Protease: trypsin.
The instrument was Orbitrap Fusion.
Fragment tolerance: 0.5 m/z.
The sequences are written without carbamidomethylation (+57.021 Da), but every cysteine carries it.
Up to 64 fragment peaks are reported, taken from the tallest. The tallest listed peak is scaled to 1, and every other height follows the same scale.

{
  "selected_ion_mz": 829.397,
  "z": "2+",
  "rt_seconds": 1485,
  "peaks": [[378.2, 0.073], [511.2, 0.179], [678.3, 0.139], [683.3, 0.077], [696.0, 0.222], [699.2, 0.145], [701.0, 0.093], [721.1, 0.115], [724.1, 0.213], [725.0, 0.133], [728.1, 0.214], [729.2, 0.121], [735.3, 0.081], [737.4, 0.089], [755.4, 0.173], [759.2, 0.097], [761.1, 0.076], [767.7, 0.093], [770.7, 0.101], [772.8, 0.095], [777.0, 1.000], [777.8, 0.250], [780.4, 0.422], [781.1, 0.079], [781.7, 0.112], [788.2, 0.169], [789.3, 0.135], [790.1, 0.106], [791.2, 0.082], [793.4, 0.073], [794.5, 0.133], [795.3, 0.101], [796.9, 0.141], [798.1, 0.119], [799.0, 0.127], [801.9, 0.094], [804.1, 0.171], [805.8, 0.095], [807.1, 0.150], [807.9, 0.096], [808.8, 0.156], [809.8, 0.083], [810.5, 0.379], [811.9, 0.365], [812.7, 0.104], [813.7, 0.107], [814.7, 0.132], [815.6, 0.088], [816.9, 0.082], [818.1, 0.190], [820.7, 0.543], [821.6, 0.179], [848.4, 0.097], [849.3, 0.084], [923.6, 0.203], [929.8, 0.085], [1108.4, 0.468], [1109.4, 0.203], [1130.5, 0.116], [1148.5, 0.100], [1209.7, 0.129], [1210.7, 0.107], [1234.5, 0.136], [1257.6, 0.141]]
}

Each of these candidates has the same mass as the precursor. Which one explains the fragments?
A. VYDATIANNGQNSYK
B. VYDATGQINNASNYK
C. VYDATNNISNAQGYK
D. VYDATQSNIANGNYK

Select B (VYDATGQINNASNYK).

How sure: high
Peak labels: 378.2 [b3]; 511.2 [y4]; 678.3 [y6-H2O]; 735.3 [b7]; 780.4 [y14++]; 793.4 [y7-NH3]; 810.5 [y7]; 820.7 [prec-H2O++]; 848.4 [b8]; 923.6 [y8]; 1108.4 [y10]; 1109.4 [y10 13C]; 1130.5 [b11-NH3]; 1209.7 [y11]; 1210.7 [y11 13C]; 1234.5 [b12]